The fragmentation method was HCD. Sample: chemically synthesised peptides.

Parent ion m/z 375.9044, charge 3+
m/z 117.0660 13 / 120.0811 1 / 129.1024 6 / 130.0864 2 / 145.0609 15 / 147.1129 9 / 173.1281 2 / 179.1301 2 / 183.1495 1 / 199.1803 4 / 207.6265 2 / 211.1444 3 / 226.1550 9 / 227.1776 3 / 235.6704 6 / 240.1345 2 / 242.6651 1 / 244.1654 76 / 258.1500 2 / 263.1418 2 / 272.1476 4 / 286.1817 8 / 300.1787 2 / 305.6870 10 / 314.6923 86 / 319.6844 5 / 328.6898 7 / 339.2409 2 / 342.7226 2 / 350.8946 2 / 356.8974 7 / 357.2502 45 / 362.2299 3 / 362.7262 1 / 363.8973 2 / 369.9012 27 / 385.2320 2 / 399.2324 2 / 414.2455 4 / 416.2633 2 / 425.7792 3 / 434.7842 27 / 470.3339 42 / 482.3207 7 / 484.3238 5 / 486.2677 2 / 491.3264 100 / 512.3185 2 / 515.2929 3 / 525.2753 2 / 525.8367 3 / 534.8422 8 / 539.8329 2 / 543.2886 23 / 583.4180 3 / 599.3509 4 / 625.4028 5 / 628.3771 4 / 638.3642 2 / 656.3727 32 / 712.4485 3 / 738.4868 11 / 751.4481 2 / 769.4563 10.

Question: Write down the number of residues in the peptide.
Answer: Its length is 10 residues.

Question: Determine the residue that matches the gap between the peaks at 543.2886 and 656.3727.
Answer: The residue matching the gap of 113.0841 is leucine or isoleucine (L/I), residue mass 113.0841.

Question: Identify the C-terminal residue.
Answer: The residue is lysine (K).

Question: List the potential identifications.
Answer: GSIREIILPK
Conf.: 99%

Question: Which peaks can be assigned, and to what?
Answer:
- y8++, 491.3264
- y2, 244.1654
- y3, 357.2502
- y4, 470.3339
- b6, 656.3727
- y7++, 434.7842
- precursor-H2O+++, 369.9012
- b5, 543.2886
- b2, 145.0609
- a2, 117.0660
- b7, 769.4563
- y2-H2O, 226.1550
- y1, 147.1129
- y9++, 534.8422
- y8-H2O++, 482.3207
- b6++, 328.6898
- y9+++, 356.8974
- y4++, 235.6704
- y1-H2O, 129.1024
- b6-H2O++, 319.6844
- internal-II-CO, 199.1803
- a6, 628.3771
- b5++, 272.1476
- b4, 414.2455
- y9-H2O++, 525.8367
- internal-II, 227.1776
- internal-LP, 211.1444
- y7-H2O++, 425.7792
- y5, 583.4180
- a5, 515.2929
- b4++, 207.6265
- internal-IREI, 512.3185
- y1-NH3, 130.0864
- b3-H2O, 240.1345
- y3-H2O, 339.2409
- b6-H2O, 638.3642
- b5-H2O++, 263.1418
- b5-H2O, 525.2753
- y3++, 179.1301
- internal-SIRE, 486.2677
- internal-IRE, 399.2324
- b7++, 385.2320
- b7-H2O, 751.4481
- internal-LP-CO, 183.1495